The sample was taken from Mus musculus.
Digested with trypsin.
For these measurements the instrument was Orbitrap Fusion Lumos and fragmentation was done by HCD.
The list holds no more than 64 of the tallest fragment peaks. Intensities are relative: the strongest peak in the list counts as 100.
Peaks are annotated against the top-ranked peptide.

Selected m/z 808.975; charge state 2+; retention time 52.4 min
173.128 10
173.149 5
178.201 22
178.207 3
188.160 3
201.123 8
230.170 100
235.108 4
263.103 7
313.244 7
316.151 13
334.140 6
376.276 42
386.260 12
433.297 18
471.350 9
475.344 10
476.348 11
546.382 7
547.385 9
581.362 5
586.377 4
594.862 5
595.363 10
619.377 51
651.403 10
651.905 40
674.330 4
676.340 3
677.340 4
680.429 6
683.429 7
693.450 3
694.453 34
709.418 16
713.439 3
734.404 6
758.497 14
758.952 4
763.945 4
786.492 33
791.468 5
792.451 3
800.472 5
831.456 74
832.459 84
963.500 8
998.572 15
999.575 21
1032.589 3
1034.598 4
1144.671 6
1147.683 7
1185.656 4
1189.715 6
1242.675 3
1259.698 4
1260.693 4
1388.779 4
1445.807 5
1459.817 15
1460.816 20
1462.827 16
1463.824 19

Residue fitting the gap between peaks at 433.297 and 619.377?
A residue mass of 186.079, that of tryptophan (W), matches the observed gap of 186.080.

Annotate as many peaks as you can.
173.128: a2, 201.123: b2, 230.170: cleaved tag, 316.151: b3, 376.276: y1, 433.297: y2, 586.377: DLK(tmt) internal, 594.862: y6++, 619.377: y3, 651.403: y7++, 683.429: DLK(tmt)P internal, 734.404: y4, 758.497: a5, 786.492: b5, 831.456: y5, 998.572: b7

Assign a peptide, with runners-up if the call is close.
TVDLK(tmt)PDWGK(tmt)
Estimated probability: 99%
Not ruled out: n/a

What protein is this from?
Stress-induced-phosphoprotein 1 (Stip1, Q60864), residues 64 to 73.

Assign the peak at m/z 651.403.
The annotation at m/z 651.403 is y7++, which stands for the last 7 residues (LKPDWGK), charge 2+.

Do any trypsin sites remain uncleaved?
Zero missed sites.